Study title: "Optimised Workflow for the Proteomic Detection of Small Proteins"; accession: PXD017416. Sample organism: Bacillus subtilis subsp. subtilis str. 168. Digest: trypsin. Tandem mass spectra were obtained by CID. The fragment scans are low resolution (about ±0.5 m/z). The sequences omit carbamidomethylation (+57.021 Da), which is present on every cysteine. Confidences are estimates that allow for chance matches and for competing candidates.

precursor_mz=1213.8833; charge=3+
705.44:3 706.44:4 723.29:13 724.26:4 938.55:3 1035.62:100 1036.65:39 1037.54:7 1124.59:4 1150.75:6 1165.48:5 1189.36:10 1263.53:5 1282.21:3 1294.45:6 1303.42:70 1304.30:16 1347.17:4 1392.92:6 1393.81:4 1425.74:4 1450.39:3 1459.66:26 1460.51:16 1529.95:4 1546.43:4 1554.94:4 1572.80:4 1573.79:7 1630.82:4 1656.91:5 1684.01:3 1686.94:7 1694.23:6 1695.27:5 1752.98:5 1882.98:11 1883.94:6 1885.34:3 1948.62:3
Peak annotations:
mz,ion
938.55,y8
1035.62,y9
1150.75,y10
1263.53,y11
1392.92,y12
1529.95,y13
1459.66,y24 2+
1572.80,y26 2+
1694.23,y28 2+
723.29,b6
1165.48,b10
1425.74,b12
1554.94,b13
1684.01,b14
1124.59,b18 2+
1189.36,b19 2+
1303.42,b21 2+
1546.43,b26 2+
1450.39,y24-H2O 2+
705.44,b6-H2O
706.44,b6-NH3
724.26,b6 isotope
1036.65,y9 isotope
1393.81,y12 isotope
Candidates:
- HDQDNLPEESFLEETYYHELDPGQGFVFQR, probability 90%
Theoretical neutral mass: 3638.6226 Da
Mass error: +1.5 ppm
Explained intensity: 75%
Bonds covered: 14 of 29
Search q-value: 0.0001
Protein's organism: Bacillus subtilis
Order taken from the database: H1-D2, Q3-D4, N5-L6, P7-S10, F11-L12, T15-Y17, G23-F26, V27-R30